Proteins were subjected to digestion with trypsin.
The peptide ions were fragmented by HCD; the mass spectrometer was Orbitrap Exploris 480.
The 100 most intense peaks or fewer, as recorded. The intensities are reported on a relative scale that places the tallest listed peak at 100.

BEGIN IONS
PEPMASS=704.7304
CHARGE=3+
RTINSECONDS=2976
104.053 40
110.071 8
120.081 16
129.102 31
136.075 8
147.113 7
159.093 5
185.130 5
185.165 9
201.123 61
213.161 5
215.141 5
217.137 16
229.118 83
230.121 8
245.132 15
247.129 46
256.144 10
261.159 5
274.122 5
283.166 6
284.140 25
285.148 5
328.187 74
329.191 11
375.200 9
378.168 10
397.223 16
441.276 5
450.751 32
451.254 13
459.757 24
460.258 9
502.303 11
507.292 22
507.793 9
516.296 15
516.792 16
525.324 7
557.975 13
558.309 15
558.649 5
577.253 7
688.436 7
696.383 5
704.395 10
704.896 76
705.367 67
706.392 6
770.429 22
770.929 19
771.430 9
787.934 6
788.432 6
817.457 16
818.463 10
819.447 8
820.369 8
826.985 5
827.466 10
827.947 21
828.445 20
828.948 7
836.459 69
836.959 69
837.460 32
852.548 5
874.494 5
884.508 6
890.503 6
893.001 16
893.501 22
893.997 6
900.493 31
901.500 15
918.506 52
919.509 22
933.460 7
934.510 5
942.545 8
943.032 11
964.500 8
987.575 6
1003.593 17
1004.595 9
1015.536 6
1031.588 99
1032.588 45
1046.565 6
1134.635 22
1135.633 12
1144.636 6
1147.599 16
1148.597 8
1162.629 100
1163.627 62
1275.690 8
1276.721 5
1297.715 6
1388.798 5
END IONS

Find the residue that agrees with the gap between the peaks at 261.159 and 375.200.
The gap is 114.041, which matches asparagine (N), residue mass 114.043.

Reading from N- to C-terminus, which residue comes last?
N, that is, asparagine.

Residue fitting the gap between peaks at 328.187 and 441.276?
Between the peaks lies a gap of 113.089, matching leucine or isoleucine (L/I), for which the residue mass is 113.084.

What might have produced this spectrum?
  DLVIPWLKTLLDKSDNKN, probability 0.99

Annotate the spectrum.
159.09	imm W
201.12	a2
229.12	b2
230.12	b2 M+1
261.16	y2
328.19	b3
329.19	b3 M+1
375.20	y3
397.22	internal IPW
441.28	b4
525.32	internal PWLK
577.25	y5
706.39	b6-H2O
787.93	y13^2+
788.43	y13^2+ M+1
820.37	y7
827.47	y14-H2O^2+
827.95	y14-NH3^2+
828.45	y14-NH3^2+ M+1
828.95	y14-NH3^2+ M+2
836.46	y14^2+
836.96	y14^2+ M+1
837.46	y14^2+ M+2
893.00	y15^2+
893.50	y15^2+ M+1
894.00	y15^2+ M+2
933.46	y8
942.55	y16^2+
1046.57	y9
1147.60	y10
1148.60	y10 M+1
1275.69	y11
1388.80	y12

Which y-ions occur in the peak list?
y2, y3, y5, y7, y8, y9, y10, y11, y12, y13, y14, y15 and y16.

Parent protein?
Abhydrolase family protein (Amuc_1391, B2UKU2), residues 410 to 427.